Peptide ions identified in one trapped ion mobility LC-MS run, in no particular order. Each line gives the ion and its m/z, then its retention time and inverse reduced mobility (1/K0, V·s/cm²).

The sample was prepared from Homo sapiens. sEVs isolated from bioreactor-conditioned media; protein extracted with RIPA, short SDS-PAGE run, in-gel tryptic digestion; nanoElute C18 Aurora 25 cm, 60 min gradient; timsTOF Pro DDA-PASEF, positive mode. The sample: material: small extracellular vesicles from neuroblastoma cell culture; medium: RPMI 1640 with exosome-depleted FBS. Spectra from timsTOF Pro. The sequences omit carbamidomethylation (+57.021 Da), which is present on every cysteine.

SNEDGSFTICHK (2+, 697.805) RT 14.0 min; 1/K0 = 0.962
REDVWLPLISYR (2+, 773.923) RT 44.0 min; 1/K0 = 0.995
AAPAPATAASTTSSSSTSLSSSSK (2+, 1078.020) RT 16.5 min; 1/K0 = 1.229
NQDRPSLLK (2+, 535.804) RT 12.5 min; 1/K0 = 0.863
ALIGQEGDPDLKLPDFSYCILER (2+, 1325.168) RT 49.9 min; 1/K0 = 1.329
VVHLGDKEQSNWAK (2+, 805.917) RT 14.2 min; 1/K0 = 1.098
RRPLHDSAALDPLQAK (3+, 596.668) RT 15.6 min; 1/K0 = 0.842
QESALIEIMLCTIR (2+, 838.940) RT 57.9 min; 1/K0 = 1.041
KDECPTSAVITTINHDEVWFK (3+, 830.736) RT 40.5 min; 1/K0 = 1.062
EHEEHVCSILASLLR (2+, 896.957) RT 40.9 min; 1/K0 = 1.112
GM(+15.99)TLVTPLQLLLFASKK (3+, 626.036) RT 55.6 min; 1/K0 = 0.894
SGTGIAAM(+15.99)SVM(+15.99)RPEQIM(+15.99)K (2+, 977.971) RT 17.7 min; 1/K0 = 1.195
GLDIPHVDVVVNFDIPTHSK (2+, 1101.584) RT 44.1 min; 1/K0 = 1.269
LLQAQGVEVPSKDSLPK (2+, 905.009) RT 27.1 min; 1/K0 = 1.183
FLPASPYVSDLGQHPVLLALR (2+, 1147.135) RT 47.8 min; 1/K0 = 1.401
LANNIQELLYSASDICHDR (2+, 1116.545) RT 44.7 min; 1/K0 = 1.328
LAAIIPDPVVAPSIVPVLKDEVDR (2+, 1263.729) RT 52.9 min; 1/K0 = 1.342
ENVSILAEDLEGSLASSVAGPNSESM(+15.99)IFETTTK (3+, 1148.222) RT 56.5 min; 1/K0 = 1.106
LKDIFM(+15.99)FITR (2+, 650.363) RT 39.8 min; 1/K0 = 0.943
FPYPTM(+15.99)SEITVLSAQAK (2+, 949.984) RT 40.3 min; 1/K0 = 1.155
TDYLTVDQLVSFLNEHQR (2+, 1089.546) RT 52.2 min; 1/K0 = 1.214
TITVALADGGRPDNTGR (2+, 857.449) RT 21.4 min; 1/K0 = 1.122
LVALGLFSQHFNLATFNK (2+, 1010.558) RT 50.4 min; 1/K0 = 1.256
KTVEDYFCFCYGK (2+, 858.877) RT 35.3 min; 1/K0 = 1.059
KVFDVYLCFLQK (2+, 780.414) RT 44.1 min; 1/K0 = 1.040
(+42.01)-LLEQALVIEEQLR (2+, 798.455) RT 58.5 min; 1/K0 = 1.085
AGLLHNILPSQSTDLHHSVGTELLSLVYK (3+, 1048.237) RT 47.8 min; 1/K0 = 1.095
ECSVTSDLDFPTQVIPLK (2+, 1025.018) RT 48.4 min; 1/K0 = 1.176
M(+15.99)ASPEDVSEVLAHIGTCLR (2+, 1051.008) RT 46.4 min; 1/K0 = 1.273
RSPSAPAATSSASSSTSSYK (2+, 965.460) RT 10.6 min; 1/K0 = 1.112
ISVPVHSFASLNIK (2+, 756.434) RT 35.2 min; 1/K0 = 1.046
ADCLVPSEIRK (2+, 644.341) RT 19.6 min; 1/K0 = 0.951
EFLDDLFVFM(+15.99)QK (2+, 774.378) RT 53.8 min; 1/K0 = 1.033
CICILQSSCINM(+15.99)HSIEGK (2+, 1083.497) RT 29.8 min; 1/K0 = 1.267
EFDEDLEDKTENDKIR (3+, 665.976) RT 20.4 min; 1/K0 = 0.894
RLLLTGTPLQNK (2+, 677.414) RT 25.4 min; 1/K0 = 0.976
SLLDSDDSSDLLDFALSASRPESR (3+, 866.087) RT 52.1 min; 1/K0 = 1.067
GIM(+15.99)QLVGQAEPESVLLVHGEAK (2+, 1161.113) RT 39.6 min; 1/K0 = 1.299
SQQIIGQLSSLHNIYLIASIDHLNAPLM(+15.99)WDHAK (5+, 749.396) RT 52.4 min; 1/K0 = 0.969
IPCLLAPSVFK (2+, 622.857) RT 43.4 min; 1/K0 = 0.942